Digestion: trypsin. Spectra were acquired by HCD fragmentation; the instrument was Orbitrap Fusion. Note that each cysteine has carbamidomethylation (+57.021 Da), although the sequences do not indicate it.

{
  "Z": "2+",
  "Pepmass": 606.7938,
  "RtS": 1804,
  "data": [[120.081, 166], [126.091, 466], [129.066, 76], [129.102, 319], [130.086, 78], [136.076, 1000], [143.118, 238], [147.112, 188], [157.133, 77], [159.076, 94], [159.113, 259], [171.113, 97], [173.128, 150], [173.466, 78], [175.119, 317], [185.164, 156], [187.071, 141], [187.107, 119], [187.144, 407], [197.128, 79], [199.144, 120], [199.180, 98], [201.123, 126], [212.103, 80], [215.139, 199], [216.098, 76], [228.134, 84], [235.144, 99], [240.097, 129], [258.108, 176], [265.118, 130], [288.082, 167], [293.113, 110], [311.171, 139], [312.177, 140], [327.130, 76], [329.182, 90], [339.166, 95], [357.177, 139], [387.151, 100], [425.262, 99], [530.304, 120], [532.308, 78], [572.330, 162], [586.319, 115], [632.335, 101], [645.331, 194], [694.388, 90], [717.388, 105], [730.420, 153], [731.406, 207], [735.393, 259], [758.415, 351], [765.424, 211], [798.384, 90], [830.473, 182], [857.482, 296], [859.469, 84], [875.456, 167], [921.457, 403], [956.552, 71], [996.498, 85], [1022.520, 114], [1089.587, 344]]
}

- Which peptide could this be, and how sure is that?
  AGYGEYFIHR [high]

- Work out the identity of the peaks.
  175.12 = y1, 312.18 = y2, 425.26 = y3, 572.33 = y4, 735.39 = y5, 921.46 = y7, 129.07 = b2, 120.08 = immonium F, 136.08 = immonium Y